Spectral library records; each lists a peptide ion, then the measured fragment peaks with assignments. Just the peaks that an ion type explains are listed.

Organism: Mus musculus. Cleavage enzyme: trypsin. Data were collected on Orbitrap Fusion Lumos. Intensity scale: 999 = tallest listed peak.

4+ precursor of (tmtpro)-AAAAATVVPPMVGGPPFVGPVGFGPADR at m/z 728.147
120.0806 (135) [F immonium]
155.0813 (117) [internal GP]
169.1334 (98) [internal VP-CO]
175.1188 (140) [y1]
197.1283 (40) [internal VP]
201.1054 (40) [internal PM-CO]
226.1184 (64) [internal GPA]
229.1004 (56) [internal PM]
254.1498 (40) [internal VGP]
305.2143 (77) [cleaved tag]
326.1532 (76) [internal PPM]
342.1805 (49) [internal PPF]
376.2514 (88) [b1]
425.2216 (117) [internal VPPM]
441.2079 (38) [y4-NH3]
441.2494 (54) [internal PPFV]
447.2884 (111) [b2]
482.2442 (47) [internal PPMVG]
498.2304 (40) [y5-NH3]
515.2572 (184) [y5]
518.3255 (345) [b3]
539.2642 (224) [internal PPMVGG]
555.2927 (46) [internal PVGFGP]
589.3627 (494) [b4]
660.3997 (439) [b5]
662.3253 (114) [y6]
719.3466 (448) [y7]
743.4365 (999) [b6-H2O]
761.4471 (509) [b6]
818.4149 (124) [y8]
842.5046 (315) [b7-H2O]
860.5153 (157) [b7]
915.4665 (432) [y9]
959.5831 (223) [b8]
972.4883 (525) [y10]
1071.5566 (138) [y11]
1218.6255 (67) [y12]
1315.6775 (196) [y13]
1412.7297 (250) [y14]
1469.7498 (79) [y15]
1526.7704 (205) [y16]
1625.8384 (64) [y17]
1756.8763 (36) [y18]
1950.9865 (271) [y20]
P(correct): 99%

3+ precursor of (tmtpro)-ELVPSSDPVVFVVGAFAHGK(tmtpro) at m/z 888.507
110.0709 (54) [H immonium]
120.0804 (108) [F immonium]
167.0811 (31) [internal PS-H2O]
169.1331 (102) [internal VP-CO]
185.0915 (40) [internal PS]
197.1279 (104) [internal VP]
219.1487 (36) [internal VF-CO]
247.1435 (60) [internal VF]
296.1964 (57) [internal PVV]
305.2138 (110) [cleaved tag]
387.1504 (255) [internal PSSD]
434.2559 (177) [b1]
443.2644 (34) [internal PVVF]
451.3193 (224) [y1]
484.2030 (44) [internal PSSDP]
508.3407 (319) [y2]
547.3402 (321) [b2]
583.2714 (56) [internal PSSDPV]
618.4140 (82) [a3]
645.4001 (323) [y3]
646.4084 (999) [b3]
716.4365 (90) [y4]
830.4936 (46) [b5]
863.5033 (62) [y5]
917.5247 (54) [b6]
934.5427 (33) [y6]
991.5628 (191) [y7]
1014.5416 (38) [b7-H2O]
1032.5511 (584) [b7]
1090.6301 (152) [y8]
1111.5946 (34) [b8-H2O]
1129.6042 (281) [b8]
1189.6991 (50) [y9]
1228.6729 (150) [b9]
1327.7408 (127) [b10]
1336.7670 (83) [y10]
P(correct): 99%

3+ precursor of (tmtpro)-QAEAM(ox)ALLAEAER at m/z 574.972
157.1333 (42) [internal AL-CO]
158.0921 (74) [y1-NH3]
175.1187 (365) [y1]
185.1281 (62) [internal AL]
201.0866 (103) [internal AE]
219.0795 (62) [internal AM(ox)]
272.1226 (67) [internal AEA]
287.1346 (40) [y2-NH3]
305.2141 (221) [cleaved tag]
358.1718 (57) [y3-NH3]
375.1984 (177) [y3]
433.2725 (334) [b1]
504.2409 (123) [y4]
504.3098 (325) [b2]
605.3577 (59) [a3]
633.3521 (801) [b3]
676.3925 (60) [a4]
686.3788 (93) [b4-H2O]
688.3618 (758) [y6]
704.3891 (999) [b4]
787.4263 (98) [b5-CH4SO]
801.4458 (291) [y7]
833.4131 (41) [b5-H2O]
851.4242 (360) [b5]
858.4644 (75) [b6-CH4SO]
872.4820 (290) [y8]
922.4605 (203) [b6]
955.5195 (64) [y9-CH4SO]
P(correct): 99%

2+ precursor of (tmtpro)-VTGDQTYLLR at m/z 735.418
136.0752 (285) [Y immonium]
158.0919 (121) [y1-NH3]
175.1184 (576) [y1]
271.1756 (87) [y2-NH3]
274.1027 (93) [internal TGD]
288.2023 (122) [y2]
305.2137 (419) [cleaved tag]
376.2872 (191) [a1]
378.2013 (65) [internal TYL]
384.2591 (58) [y3-NH3]
393.1755 (52) [internal QTY]
401.2864 (68) [y3]
402.1612 (96) [internal TGDQ]
404.2820 (329) [b1]
505.3297 (105) [b2]
562.3510 (63) [b3]
564.3494 (92) [y4]
665.3970 (56) [y5]
677.3779 (205) [b4]
775.4435 (77) [y6-H2O]
776.4295 (96) [y6-NH3]
793.4554 (999) [y6]
805.4362 (111) [b5]
888.4722 (120) [b6-H2O]
906.4830 (180) [b6]
965.5022 (73) [y8]
1066.5499 (235) [y9]
1069.5491 (81) [b7]
P(correct): 99%

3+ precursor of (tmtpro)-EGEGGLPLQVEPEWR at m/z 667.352
175.1185 (199) [y1]
228.1337 (128) [internal GGL]
305.2137 (207) [cleaved tag]
339.2015 (205) [internal PLQ]
344.1706 (77) [y2-NH3]
361.1977 (300) [y2]
434.2564 (120) [b1]
491.2774 (238) [b2]
570.2657 (132) [y4-NH3]
587.2924 (573) [y4]
620.3193 (107) [b3]
677.3417 (123) [b4]
706.3684 (83) [a5]
716.3354 (229) [y5]
734.3627 (999) [b5]
815.4028 (404) [y6]
819.4512 (333) [a6]
847.4459 (651) [b6]
926.4344 (166) [y7-NH3]
943.4607 (385) [y7]
1056.5463 (170) [y8]
1153.5969 (290) [y9]
P(correct): 99%

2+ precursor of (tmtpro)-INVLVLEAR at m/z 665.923
158.0921 (183) [y1-NH3]
175.1186 (656) [y1]
229.1292 (116) [y2-NH3]
246.1557 (999) [y2]
305.2141 (745) [cleaved tag]
327.2024 (168) [internal NVL]
390.3030 (394) [a1]
418.2979 (749) [b1]
426.2710 (122) [internal NVLV]
532.3408 (328) [b2]
587.3510 (120) [y5]
603.4139 (120) [a3]
631.4091 (553) [b3]
700.4353 (139) [y6]
744.4932 (565) [b4]
799.5029 (95) [y7]
843.5613 (339) [b5]
896.5192 (98) [y8-NH3]
913.5458 (398) [y8]
956.6433 (85) [b6]
P(correct): 99%